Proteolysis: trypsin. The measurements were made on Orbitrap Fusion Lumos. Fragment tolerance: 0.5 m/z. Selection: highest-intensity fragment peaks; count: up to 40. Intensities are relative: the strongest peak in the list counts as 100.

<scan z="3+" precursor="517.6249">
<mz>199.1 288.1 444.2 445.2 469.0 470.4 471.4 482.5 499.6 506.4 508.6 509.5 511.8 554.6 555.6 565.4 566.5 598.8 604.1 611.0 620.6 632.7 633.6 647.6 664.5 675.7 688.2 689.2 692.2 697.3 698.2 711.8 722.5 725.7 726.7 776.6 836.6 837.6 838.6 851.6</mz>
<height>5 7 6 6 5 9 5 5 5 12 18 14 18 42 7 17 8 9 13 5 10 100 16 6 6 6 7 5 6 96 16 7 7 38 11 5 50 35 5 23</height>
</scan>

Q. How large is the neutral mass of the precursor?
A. The m/z less the proton mass (1.00728), all multiplied by 3, is 1549.853 Da.

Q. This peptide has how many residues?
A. 15 amino acid residues.

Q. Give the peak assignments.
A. 554.6 (y10 2+), 604.1 (y11 2+ +V), 632.7 (y12 2+ +G), 697.3 (y13 2+ +E), 725.7 (y14 2+ +G), 288.1 (b3 +TGE), 444.2 (b5 +GV), 692.2 (b7 +FT), 511.8 (precursor-H2O 3+)

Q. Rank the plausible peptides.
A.
  TGEGVFTLAGFKPVK [0.99]